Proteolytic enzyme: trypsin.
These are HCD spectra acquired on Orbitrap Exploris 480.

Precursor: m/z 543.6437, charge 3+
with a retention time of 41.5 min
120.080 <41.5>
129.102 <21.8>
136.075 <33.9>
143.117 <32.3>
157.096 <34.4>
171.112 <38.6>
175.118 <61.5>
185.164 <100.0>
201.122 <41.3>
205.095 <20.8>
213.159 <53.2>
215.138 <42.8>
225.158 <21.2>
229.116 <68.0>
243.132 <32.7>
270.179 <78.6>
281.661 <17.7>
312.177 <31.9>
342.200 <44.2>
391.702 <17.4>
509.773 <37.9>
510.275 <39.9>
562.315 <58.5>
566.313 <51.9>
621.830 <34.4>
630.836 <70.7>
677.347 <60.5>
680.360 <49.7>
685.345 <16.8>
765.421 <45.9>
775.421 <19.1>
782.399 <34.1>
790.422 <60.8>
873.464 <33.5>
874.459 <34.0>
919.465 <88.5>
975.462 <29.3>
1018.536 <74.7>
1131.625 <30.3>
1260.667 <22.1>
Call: VGLVELVEIDHIHR, probability 99%
PTMs: none
Elemental formula: C73H121N21O21
Theoretical neutral mass: 1627.9046 Da
Precursor mass error: +2.9 ppm
Share of listed intensity explained: 83%
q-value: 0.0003
Neutral mass: 1627.909 Da
Order not fixed by the main ion series: H11-I12
Fragment annotation: [(129.102, "a2"), (143.117, "int(GL-CO)"), (157.096, "b2"), (171.112, "int(GL)"), (175.118, "y1"), (185.164, "int(LV-CO)"), (201.122, "int(VE-CO)"), (213.159, "int(LV)"), (215.138, "int(EL-CO)"), (229.116, "int(VE)"), (243.132, "int(EL)"), (270.179, "b3"), (281.661, "y4^2+"), (312.177, "y2"), (342.200, "int(LVE)"), (509.773, "y8^2+"), (510.275, "y8^2+ isotope"), (562.315, "y4"), (566.313, "y9^2+"), (621.830, "y10-H2O^2+"), (630.836, "y10^2+"), (677.347, "y5"), (680.360, "y11^2+"), (765.421, "y13^2+"), (790.422, "y6"), (919.465, "y7"), (1018.536, "y8"), (1131.625, "y9"), (1260.667, "y10")]